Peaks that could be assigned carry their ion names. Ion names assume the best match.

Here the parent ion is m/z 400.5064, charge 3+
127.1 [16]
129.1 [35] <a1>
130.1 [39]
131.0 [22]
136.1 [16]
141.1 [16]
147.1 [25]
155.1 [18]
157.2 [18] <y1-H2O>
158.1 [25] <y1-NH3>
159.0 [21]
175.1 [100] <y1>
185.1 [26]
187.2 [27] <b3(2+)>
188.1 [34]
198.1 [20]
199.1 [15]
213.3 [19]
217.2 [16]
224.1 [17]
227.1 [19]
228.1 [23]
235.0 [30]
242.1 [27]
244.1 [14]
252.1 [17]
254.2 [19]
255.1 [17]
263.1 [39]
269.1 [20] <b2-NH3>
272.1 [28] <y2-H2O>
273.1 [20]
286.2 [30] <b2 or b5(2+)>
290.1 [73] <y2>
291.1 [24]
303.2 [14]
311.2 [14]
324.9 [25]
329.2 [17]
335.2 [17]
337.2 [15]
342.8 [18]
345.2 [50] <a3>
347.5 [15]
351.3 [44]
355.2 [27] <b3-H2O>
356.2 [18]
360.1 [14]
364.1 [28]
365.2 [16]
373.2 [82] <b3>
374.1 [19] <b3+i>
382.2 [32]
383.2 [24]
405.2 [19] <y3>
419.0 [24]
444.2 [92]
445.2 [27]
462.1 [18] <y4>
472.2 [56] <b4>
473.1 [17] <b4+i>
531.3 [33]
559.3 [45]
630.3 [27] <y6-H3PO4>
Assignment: RESVVS[Phospho]GDDR - high, 99%
Modified residues: phosphorylation on S6; Elemental formula: C43H75N16O22P; Precursor mass error: -0.5 ppm; Share of listed intensity explained: 38%; Protein match: Microtubule-associated protein 1B (Map1b, P14873); Location: 987-996; Measured neutral mass: 1198.497 Da

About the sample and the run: Source species: Mus musculus. The spectra were recorded on Orbitrap Fusion Lumos. Fragment m/z values are accurate only to about 0.5.